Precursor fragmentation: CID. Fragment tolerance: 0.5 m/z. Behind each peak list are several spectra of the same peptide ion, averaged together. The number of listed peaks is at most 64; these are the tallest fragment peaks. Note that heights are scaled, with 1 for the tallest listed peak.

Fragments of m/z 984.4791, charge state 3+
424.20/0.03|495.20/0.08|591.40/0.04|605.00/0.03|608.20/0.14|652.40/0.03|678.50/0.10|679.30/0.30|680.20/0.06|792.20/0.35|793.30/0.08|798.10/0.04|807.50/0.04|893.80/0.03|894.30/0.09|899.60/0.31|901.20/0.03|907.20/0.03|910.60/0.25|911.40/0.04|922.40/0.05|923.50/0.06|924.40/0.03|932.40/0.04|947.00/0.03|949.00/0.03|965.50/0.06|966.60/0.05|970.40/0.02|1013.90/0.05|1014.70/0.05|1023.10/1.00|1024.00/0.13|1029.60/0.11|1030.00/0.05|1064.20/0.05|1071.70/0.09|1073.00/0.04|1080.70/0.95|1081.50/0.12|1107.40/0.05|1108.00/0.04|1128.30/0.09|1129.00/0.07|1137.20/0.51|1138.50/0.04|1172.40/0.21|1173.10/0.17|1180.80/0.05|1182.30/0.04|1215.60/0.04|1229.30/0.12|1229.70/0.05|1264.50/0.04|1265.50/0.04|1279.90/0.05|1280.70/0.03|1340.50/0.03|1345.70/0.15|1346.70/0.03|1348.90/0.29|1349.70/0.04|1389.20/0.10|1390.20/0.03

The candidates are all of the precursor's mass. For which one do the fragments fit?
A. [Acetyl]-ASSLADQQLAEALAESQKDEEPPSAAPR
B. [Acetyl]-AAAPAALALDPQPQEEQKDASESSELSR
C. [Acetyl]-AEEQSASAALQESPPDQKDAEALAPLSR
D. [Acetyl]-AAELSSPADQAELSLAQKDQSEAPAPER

[Acetyl]-AAAPAALALDPQPQEEQKDASESSELSR, candidate B. b and y ions matched: 4 for A, 27 for B, 3 for C and 3 for D.

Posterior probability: 0.99
Fragment ions: {"b5": 424.20, "b6": 495.20, "b7": 608.20, "y6": 678.50, "b8 or b14^2": 679.30, "b9": 792.20, "b9 13C": 793.30, "y8": 894.30, "y25^3": 899.60, "y16^2": 910.60, "y18^2": 1023.10, "b20^2": 1029.60, "y19-18^2 or y19-17^2": 1071.70, "b21^2": 1073.00, "y19^2": 1080.70, "y20^2": 1137.20, "y22^2": 1229.30, "y23^2": 1264.50, "b26^2": 1345.70, "y25^2": 1348.90, "b27^2": 1389.20}